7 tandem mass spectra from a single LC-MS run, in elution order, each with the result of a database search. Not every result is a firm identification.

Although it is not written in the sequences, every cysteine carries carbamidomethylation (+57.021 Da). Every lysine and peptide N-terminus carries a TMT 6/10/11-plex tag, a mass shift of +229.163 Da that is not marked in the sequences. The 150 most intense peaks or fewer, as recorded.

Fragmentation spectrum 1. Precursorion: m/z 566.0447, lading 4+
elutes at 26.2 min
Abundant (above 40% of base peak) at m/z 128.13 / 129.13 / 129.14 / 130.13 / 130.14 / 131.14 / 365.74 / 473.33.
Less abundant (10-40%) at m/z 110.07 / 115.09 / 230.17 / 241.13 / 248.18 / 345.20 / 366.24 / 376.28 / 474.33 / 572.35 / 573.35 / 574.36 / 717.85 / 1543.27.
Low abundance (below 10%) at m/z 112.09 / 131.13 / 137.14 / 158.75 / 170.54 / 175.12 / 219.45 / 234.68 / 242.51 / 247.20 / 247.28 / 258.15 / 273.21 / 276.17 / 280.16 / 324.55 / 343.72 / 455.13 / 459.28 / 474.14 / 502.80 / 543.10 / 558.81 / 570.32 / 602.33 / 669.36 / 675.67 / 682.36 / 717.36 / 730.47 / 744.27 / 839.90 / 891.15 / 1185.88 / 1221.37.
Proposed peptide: DRS[+79.9663]PHRSSPSDTRPK
Confidence: fairly confident, 85%
Other possibilities: DRSPHRS[+79.9663]SPSDTRPK (doubtful, 5%); DRSPHRSS[+79.9663]PSDTRPK (doubtful, 5%)
Identified fragments for the first candidate:
imm(H)	110.07
imm(R-NH3)	112.09
reporter	128.13
reporter	129.13
reporter	129.14
reporter	130.13
reporter	130.14
reporter	131.13
reporter	131.14
intact tag	230.17
int(TR)	258.15
b(1)	345.20
y(4)(2+)	365.74
y(4)(2+) isotope	366.24
y(1)	376.28
y(2)	473.33
y(2) isotope	474.33
y(8)(2+)	558.81
b(3)-H3PO4	570.32
y(9)(2+)	602.33
b(11)-H3PO4(2+)	717.36
b(11)-H3PO4(2+) isotope	717.85
y(4)	730.47

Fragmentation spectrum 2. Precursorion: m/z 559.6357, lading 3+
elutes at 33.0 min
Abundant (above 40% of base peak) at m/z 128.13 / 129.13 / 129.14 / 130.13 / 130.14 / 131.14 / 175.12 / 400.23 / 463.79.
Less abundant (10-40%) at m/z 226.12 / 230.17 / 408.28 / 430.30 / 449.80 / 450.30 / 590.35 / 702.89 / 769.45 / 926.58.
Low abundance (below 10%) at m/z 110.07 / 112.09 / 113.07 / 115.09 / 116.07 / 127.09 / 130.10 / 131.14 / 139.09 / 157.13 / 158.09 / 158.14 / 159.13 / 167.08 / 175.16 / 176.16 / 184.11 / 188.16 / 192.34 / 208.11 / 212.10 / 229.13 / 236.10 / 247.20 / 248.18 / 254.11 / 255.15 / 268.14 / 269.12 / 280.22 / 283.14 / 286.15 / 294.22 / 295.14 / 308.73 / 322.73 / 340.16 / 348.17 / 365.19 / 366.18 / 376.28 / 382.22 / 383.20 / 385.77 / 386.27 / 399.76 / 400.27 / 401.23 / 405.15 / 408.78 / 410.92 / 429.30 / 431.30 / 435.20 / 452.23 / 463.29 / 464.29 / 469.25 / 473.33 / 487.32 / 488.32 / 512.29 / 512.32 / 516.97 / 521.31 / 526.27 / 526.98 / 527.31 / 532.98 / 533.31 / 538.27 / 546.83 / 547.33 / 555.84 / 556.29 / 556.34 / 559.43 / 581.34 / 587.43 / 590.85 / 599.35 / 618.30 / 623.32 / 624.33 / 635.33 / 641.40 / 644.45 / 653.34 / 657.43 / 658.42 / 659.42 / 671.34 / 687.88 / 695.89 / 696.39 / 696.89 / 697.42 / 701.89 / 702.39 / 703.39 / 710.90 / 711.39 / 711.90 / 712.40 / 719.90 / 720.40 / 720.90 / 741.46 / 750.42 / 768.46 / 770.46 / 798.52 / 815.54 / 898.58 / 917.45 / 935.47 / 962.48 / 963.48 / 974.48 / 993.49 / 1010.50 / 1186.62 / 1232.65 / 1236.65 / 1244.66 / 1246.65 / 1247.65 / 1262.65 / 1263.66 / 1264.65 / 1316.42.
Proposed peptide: KGPGQPSS[+79.9663]PQR
Confidence: fairly confident, 95%
Identified fragments:
imm(R-NH3)	112.09
reporter	128.13
reporter	129.13
reporter	129.14
reporter	130.13
reporter	130.14
reporter	131.14
reporter	131.14
y(1)-NH3	158.09
y(1)	175.12
int(GPG)	212.10
intact tag	230.17
int(PGQ)	283.14
y(2)-NH3	286.15
b(1)(2+)	294.22
b(2)(2+)	322.73
int(GPGQ)	340.16
y(3)-H2O	382.22
y(3)-NH3	383.20
b(4)(2+)	399.76
y(3)	400.23
b(4)(2+) isotope	400.27
y(3) isotope	401.23
b(5)(2+)	463.79
b(5)(2+) isotope	464.29
y(4)-H3PO4	469.25
b(6)(2+)	512.32
parent-H3PO4(3+)	526.98
parent-H3PO4(3+) isotope	527.31
b(7)-H2O(2+)	546.83
b(7)-H2O(2+) isotope	547.33
b(7)(2+)	555.84
y(5)-H3PO4	556.29
b(7)(2+) isotope	556.34
b(1)	587.43
b(8)-H3PO4(2+)	590.35
b(8)-H3PO4(2+) isotope	590.85
b(2)	644.45
y(6)-H3PO4	653.34
b(4)	798.52
a(5)	898.58
b(5)	926.58
y(9)-H3PO4	935.47

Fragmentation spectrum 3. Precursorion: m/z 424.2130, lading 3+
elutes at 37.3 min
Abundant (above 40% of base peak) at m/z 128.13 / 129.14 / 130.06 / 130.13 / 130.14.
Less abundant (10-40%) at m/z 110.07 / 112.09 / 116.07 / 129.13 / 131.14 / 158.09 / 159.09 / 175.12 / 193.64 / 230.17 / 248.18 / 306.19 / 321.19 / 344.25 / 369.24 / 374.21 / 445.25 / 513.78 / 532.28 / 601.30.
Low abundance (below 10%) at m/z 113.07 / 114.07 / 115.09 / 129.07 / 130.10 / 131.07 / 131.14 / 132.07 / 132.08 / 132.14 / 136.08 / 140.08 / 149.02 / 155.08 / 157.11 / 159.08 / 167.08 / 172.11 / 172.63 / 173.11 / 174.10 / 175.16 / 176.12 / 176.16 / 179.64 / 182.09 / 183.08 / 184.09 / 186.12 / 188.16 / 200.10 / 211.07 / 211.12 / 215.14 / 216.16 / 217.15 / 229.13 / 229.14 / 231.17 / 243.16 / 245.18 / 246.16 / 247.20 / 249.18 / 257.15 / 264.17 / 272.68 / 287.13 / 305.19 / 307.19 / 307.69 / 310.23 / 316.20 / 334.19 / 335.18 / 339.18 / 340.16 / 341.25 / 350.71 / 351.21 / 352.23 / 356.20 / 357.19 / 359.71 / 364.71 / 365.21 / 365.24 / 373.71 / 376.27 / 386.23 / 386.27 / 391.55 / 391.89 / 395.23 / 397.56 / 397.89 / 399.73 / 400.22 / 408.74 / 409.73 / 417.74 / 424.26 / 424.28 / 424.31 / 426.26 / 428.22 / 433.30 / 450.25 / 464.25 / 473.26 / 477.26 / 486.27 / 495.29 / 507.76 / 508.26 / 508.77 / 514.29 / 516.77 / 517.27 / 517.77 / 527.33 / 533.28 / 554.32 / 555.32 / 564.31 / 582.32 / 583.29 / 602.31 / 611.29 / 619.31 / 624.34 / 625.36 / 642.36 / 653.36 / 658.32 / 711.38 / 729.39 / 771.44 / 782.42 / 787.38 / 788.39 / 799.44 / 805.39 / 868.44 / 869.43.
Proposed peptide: RWS[+79.9663]SAQAR
Confidence: confident, 98%
Identified fragments:
imm(R-NH3)	112.09
reporter	128.13
reporter	129.13
reporter	129.14
reporter	130.13
reporter	130.14
reporter	131.14
reporter	131.14
y(1)-H2O	157.11
y(1)-NH3	158.09
imm(W)	159.09
y(1)	175.12
y(1) isotope	176.12
b(1)(2+)	193.64
y(2)-NH3	229.13
intact tag	230.17
intact tag isotope	231.17
y(2)	246.16
int(SAQ)	287.13
b(3)-H3PO4(2+)	321.19
y(3)-H2O	356.20
y(3)-NH3	357.19
b(4)-H3PO4(2+)	364.71
b(4)-H3PO4(2+) isotope	365.21
y(3)	374.21
b(1)	386.27
parent-H3PO4(3+)	391.55
parent-H3PO4(3+) isotope	391.89
b(5)-H3PO4(2+)	400.22
y(4)-NH3	428.22
y(4)	445.25
b(6)-H3PO4(2+)	464.25
y(5)	532.28
y(5) isotope	533.28
b(2)-NH3	555.32
y(6)-H3PO4	601.30
y(6)-H3PO4 isotope	602.31
y(7)-H3PO4	787.38
y(7)-H3PO4 isotope	788.39
b(5)-H3PO4	799.44

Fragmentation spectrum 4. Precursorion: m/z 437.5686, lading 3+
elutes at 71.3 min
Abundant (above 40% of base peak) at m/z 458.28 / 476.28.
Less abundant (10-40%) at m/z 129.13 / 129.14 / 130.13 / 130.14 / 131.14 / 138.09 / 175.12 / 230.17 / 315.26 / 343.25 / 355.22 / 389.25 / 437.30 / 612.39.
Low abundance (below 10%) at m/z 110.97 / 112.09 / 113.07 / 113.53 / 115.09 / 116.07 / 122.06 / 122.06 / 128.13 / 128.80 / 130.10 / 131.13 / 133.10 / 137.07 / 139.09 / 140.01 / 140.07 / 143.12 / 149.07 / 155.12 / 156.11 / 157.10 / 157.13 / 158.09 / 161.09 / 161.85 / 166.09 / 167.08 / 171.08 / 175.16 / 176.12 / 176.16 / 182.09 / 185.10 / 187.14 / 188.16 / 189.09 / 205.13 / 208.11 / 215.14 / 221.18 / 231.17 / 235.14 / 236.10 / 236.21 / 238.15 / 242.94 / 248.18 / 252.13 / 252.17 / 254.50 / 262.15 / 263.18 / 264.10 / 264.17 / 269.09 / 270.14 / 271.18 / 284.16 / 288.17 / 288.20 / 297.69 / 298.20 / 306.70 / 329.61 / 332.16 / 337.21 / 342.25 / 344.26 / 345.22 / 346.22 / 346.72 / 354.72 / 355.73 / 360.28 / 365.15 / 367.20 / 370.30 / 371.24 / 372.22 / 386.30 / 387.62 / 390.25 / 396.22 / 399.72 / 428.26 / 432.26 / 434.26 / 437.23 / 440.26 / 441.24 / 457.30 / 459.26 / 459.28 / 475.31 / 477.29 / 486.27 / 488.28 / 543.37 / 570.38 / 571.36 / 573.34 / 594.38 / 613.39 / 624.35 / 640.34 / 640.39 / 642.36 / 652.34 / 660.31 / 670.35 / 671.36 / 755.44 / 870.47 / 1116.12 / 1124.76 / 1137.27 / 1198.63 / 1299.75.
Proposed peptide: IDIS[+79.9663]PSTLR
Confidence: confident, 99%
Identified fragments:
imm(R-NH3)	112.09
reporter	128.13
reporter	129.13
reporter	129.14
reporter	130.13
reporter	130.14
reporter	131.13
reporter	131.14
y(1)-NH3	158.09
int(ST-CO)	161.09
int(ST-H2O)	171.08
y(1)	175.12
y(1) isotope	176.12
int(TL-CO)	187.14
int(ST)	189.09
int(TL)	215.14
intact tag	230.17
intact tag isotope	231.17
y(2)-NH3	271.18
y(2)	288.20
a(1)	315.26
b(1)	343.25
b(1) isotope	344.26
y(3)-H2O	371.24
y(3)-NH3	372.22
y(3)	389.25
y(3) isotope	390.25
b(2)	458.28
y(4)-NH3	459.26
b(2) isotope	459.28
y(4)	476.28
y(4) isotope	477.29
a(3)	543.37
b(3)	571.36
y(5)	573.34
b(4)-H3PO4	640.39
y(6)-H3PO4	642.36
y(7)-H3PO4	755.44
y(8)-H3PO4	870.47

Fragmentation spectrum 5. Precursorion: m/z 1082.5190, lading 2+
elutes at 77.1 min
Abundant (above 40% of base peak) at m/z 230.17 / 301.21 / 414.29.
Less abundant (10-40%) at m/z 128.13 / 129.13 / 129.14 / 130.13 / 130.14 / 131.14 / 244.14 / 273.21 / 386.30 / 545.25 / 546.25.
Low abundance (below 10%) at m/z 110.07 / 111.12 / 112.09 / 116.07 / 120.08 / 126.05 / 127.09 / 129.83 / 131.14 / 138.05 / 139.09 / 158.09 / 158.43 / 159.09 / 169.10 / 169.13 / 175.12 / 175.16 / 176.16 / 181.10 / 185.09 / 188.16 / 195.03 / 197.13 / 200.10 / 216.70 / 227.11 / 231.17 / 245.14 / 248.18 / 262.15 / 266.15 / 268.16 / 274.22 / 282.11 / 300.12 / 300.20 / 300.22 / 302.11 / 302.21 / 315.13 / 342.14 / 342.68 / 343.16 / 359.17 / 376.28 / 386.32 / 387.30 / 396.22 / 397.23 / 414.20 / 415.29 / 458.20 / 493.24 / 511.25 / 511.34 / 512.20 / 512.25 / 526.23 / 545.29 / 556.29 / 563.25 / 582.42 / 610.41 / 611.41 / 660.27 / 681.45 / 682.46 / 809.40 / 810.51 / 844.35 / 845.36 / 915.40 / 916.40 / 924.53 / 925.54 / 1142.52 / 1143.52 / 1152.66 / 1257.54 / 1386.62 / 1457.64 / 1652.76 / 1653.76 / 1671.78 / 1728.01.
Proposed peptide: AIPVAQDLNAPSDWDS[+79.9663]R
Confidence: fairly confident, 95%
Identified fragments:
imm(R-NH3)	112.09
reporter	128.13
reporter	129.13
reporter	129.14
reporter	130.13
reporter	130.14
reporter	131.14
reporter	131.14
y(1)-NH3	158.09
imm(W)	159.09
int(AP)	169.10
int(PV-CO)	169.13
y(1)	175.12
int(PS)	185.09
int(PV)	197.13
int(AQ)	200.10
intact tag	230.17
intact tag isotope	231.17
y(2)-H3PO4	244.14
y(2)-H3PO4 isotope	245.14
int(PVA)	268.16
a(1)	273.21
a(1) isotope	274.22
int(PSD-H2O)	282.11
int(PSD)	300.12
b(1)	301.21
int(DW)	302.11
b(1) isotope	302.21
int(AQD)	315.13
int(DLN)	343.16
y(3)-H3PO4	359.17
a(2)	386.30
a(2) isotope	387.30
int(PVAQ)	396.22
int(PVAQ) isotope	397.23
int(VAQD)	414.20
b(2)	414.29
b(2) isotope	415.29
y(8)-H3PO4(2+)	458.20
int(PVAQD)	511.25
b(3)	511.34
int(PVAQD) isotope	512.25
y(4)-H3PO4	545.25
y(4)-H3PO4 isotope	546.25
a(4)	582.42
b(4)	610.41
b(4) isotope	611.41
y(5)-H3PO4	660.27
b(5)	681.45
y(7)-H3PO4	844.35
y(7)-H3PO4 isotope	845.36
y(8)-H3PO4	915.40
y(8)-H3PO4 isotope	916.40
b(7)	924.53
b(7) isotope	925.54
y(10)-H3PO4	1142.52
y(10)-H3PO4 isotope	1143.52
y(11)-H3PO4	1257.54
y(15)-H3PO4	1652.76

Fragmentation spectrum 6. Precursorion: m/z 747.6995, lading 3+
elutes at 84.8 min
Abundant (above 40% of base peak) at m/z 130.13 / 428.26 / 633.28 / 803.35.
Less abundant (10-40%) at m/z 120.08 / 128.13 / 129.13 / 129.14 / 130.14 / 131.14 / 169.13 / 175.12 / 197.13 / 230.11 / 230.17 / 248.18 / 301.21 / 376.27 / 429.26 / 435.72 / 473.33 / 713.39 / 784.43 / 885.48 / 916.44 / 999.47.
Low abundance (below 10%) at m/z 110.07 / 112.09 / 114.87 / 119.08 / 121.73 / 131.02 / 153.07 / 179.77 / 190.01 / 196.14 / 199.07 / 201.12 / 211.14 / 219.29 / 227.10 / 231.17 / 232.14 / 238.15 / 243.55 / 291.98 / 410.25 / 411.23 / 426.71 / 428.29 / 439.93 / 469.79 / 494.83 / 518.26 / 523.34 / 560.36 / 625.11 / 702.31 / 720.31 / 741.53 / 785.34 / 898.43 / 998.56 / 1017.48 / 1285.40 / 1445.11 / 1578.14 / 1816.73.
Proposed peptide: ACGDST[+79.9663]LTQITAGLDPVGR
Confidence: leaning, 70%
Other possibilities: ACGDSTLT[+79.9663]QITAGLDPVGR (doubtful, 25%)
Identified fragments for the first candidate:
imm(R-NH3)	112.09
reporter	128.13
reporter	129.13
reporter	129.14
reporter	130.13
reporter	130.14
reporter	131.14
int(PV-CO)	169.13
y(1)	175.12
int(PV)	197.13
int(TQ)	230.11
intact tag	230.17
intact tag isotope	231.17
y(2)	232.14
b(1)	301.21
y(4)-H2O	410.25
y(4)-NH3	411.23
y(4)	428.26
y(4) isotope	429.26
b(3)	518.26
b(4)	633.28
b(5)-H2O	702.31
y(7)	713.39
b(5)	720.31
y(8)	784.43
b(6)-H3PO4	803.35
y(9)	885.48
b(7)-H3PO4	916.44
y(10)	998.56
b(8)-H3PO4	1017.48

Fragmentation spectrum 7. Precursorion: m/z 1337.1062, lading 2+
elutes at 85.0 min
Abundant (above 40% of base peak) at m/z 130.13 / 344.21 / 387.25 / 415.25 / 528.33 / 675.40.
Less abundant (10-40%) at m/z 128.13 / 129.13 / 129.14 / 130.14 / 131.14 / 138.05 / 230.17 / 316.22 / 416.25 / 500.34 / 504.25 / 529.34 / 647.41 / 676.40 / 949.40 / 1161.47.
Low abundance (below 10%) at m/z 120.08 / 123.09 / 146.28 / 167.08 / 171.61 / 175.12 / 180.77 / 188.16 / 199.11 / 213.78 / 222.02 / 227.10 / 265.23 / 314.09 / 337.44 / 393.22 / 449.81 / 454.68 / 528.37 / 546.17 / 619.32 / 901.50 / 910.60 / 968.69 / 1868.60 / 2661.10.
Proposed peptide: NALFPEVFSPT[+79.9663]PDENSDQNSR
Confidence: tentative, 55%
Other possibilities: NALFPEVFS[+79.9663]PTPDENSDQNSR (doubtful, 35%)
Identified fragments for the first candidate:
imm(F)	120.08
reporter	128.13
reporter	129.13
reporter	129.14
reporter	130.13
reporter	130.14
reporter	131.14
y(1)	175.12
int(PE-CO)	199.11
int(PE)	227.10
intact tag	230.17
a(1)	316.22
b(1)	344.21
a(2)	387.25
b(2)	415.25
b(2) isotope	416.25
a(3)	500.34
y(4)	504.25
b(3)	528.33
b(3) isotope	529.34
a(4)	647.41
b(4)	675.40
b(4) isotope	676.40
b(6)	901.50
y(8)	949.40
y(10)	1161.47

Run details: Species of origin: Homo sapiens. Conditions of this sample: strain: KKU-100; material: biliary tract cancer cells; extract: IMAC phosphopeptide enrichment. The digestion used trypsin. Instrument | Q Exactive.